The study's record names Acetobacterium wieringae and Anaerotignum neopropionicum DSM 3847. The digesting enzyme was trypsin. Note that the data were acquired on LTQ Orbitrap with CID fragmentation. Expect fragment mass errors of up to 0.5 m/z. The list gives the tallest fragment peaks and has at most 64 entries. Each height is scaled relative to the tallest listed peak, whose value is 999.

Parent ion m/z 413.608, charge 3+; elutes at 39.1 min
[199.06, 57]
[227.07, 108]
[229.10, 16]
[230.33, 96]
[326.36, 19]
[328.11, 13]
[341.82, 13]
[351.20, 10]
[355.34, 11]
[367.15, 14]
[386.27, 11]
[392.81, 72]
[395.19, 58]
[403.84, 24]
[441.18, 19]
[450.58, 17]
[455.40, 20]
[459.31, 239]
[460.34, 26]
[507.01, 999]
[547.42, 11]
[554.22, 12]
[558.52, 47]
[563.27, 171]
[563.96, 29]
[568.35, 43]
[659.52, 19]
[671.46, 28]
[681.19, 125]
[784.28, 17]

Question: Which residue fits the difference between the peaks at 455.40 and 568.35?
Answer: The residue matching the gap of 112.95 is leucine or isoleucine (L/I), residue mass 113.08.

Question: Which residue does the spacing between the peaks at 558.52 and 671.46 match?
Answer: Delta = 112.94; match: leucine or isoleucine (L/I) (residue mass 113.08).

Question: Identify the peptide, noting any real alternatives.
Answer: {"IILDILVPSKK": "confident"}

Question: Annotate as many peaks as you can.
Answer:
- y9^2+, 507.01
- y4, 459.31
- y10^2+, 563.27
- b6, 681.19
- b2, 227.07
- y4^2+, 230.33
- y7^2+, 392.81
- a2, 199.06
- y5, 558.52
- b5, 568.35
- y6, 671.46
- y4 M+1, 460.34
- b4, 455.40

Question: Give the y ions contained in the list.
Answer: y4, y5, y6, y7, y9 and y10.

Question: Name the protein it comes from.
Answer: ATP-dependent protease ATPase subunit ClpY (clpY, A0A1F2PDL3, Acetobacterium wieringae), residues 130 to 140.

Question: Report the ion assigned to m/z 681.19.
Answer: Ion: b6. m/z: 681.19. Corresponds to the first 6 residues (IILDIL), charge 1+.

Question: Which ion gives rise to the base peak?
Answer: The peak at m/z 507.01 is y9^2+: the last 9 residues (LDILVPSKK), charge 2+.